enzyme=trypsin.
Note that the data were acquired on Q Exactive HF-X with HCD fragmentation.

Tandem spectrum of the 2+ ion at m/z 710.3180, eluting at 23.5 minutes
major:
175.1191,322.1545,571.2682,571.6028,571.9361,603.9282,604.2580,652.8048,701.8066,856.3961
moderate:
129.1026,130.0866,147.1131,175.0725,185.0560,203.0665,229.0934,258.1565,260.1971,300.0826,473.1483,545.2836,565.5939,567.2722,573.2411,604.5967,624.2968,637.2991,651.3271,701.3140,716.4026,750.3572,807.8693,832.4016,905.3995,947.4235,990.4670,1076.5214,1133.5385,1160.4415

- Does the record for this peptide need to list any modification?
  No, none.

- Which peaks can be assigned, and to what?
    129.10 y1-18
  130.09 y1-17
  147.11 y1
  229.09 int GNG
  260.20 y2
  567.27 y11(2+)
  624.30 y12(2+)
  652.80 y13(2+)
  701.31 prec-18(2+)
  701.81 prec-17(2+)
  716.40 y6
  1076.52 y10
  1133.54 y11
  1160.44 b12

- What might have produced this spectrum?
  DGNGGGMDNRGELK
Certainty: confident
Runners-up: none in contention

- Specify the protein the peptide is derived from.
  Uncharacterized protein (Esi_0466_0010, D7G262), residues 268 to 281.

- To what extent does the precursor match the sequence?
  The mass error is +0.4 ppm, as the calculated m/z is 710.3177.

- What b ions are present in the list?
  b12.